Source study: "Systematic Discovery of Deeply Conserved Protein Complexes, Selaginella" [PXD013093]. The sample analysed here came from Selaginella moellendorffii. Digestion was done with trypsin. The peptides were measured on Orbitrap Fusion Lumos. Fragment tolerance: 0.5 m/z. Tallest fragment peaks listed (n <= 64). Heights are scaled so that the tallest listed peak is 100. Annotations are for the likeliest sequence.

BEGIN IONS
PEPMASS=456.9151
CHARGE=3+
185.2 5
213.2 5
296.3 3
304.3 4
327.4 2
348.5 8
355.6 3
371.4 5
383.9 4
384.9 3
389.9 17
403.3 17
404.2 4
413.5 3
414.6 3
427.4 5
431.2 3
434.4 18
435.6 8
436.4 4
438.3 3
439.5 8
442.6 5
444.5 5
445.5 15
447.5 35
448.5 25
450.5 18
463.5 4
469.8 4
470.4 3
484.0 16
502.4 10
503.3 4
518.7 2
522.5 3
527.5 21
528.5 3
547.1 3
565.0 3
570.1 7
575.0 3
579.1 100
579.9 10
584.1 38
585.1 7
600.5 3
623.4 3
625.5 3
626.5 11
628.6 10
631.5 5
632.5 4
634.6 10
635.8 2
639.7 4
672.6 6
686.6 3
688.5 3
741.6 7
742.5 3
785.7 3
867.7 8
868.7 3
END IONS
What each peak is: 304.3 y2+; 403.3 y3+; 502.4 y4+; 631.5 y5+; 688.5 y6+; 522.5 y9++; 579.1 y10++; 628.6 y11++; 213.2 b2+; 867.7 b8+; 434.4 b8++; 484.0 b9++; 404.2 y3+ isotope; 503.3 y4+ isotope; 868.7 b8+ isotope
Suggested sequence: LVLHM(+15.99)AGEVVER
Estimated confidence: 99%
Elemental formula: C59H101N17O18S
Backbone bonds with an ion: 8 of 11
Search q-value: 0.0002
Protein match: NADH dehydrogenase [ubiquinone] iron-sulfur protein 2 (nad7, F2YI96)
Location: 31-42
Species: Selaginella moellendorffii
Order not fixed by the main ion series: H4-A6, E11-R12